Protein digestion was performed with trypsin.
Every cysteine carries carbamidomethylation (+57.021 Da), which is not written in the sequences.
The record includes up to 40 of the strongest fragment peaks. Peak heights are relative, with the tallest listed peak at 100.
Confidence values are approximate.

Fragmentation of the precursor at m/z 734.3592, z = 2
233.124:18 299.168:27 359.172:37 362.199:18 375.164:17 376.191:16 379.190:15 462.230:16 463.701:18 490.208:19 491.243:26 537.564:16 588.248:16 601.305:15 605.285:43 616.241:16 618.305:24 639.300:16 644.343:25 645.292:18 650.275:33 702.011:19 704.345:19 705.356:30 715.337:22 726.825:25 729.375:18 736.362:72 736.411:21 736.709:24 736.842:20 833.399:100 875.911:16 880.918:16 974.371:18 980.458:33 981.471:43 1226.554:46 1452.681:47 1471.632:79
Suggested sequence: M[+15.9949]INIFEVNETNK
Est. probability: 0.99
PTMs: oxidation on M1
Formula: C63H102N16O22S
Bonds covered: 7 of 11
Precursor neutral mass: 1466.704 Da
Peaks accounted for: {"362.199": "y3", "375.164": "b3", "491.243": "y4", "588.248": "y5-NH3", "605.285": "y5", "618.305": "b5-NH3", "704.345": "y6", "833.399": "y7", "980.458": "y8"}